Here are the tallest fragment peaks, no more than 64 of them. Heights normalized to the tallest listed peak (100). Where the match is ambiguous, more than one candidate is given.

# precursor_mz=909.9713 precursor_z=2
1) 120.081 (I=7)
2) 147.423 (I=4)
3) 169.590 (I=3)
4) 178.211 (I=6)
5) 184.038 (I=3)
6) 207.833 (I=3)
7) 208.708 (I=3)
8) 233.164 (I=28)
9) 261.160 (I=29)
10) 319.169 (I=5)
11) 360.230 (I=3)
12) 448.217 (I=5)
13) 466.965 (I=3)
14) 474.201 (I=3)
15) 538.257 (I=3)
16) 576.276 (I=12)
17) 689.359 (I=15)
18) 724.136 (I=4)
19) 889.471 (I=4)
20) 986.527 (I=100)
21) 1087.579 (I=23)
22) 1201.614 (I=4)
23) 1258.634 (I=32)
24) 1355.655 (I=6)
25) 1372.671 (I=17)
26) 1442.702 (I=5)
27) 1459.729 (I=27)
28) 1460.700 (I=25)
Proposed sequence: FLVSNGNTPSILQEGSR [confident, 99%]
Calculated mass: 1817.9272 Da
Cleavages seen: 12 of 16
Protein match: Ankyrin repeat and LEM domain-containing protein 2-like (LOC113499885, A0A7E5W6Y9)
Precursor neutral mass: 1817.928 Da
Residues whose order the peaks leave open: F1-L2, S10-I11, G15-R17
Ion assignments: 120.081 (imm. F) | 233.164 (a2) | 261.160 (b2) | 319.169 (y3) | 360.230 (b3) | 448.217 (y4) | 576.276 (y5) | 689.359 (y6) | 889.471 (y8) | 986.527 (y9) | 1087.579 (y10) | 1201.614 (y11) | 1258.634 (y12) | 1355.655 (y13-NH3) | 1372.671 (y13) | 1442.702 (y14-NH3) | 1459.729 (y14)

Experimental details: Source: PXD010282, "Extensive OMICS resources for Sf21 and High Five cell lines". Species listed for the study: Spodoptera frugiperda and Trichoplusia ni. Sample conditions: strain: High Five; material: cells; extract: tryptic peptides, high pH reversed-phase prefractionated; method: MaxQuant Andromeda peak list, HCD FTMS. The proteins underwent trypsin digestion. Where isotope peaks gave a fragment's charge, it was converted to its singly charged m/z.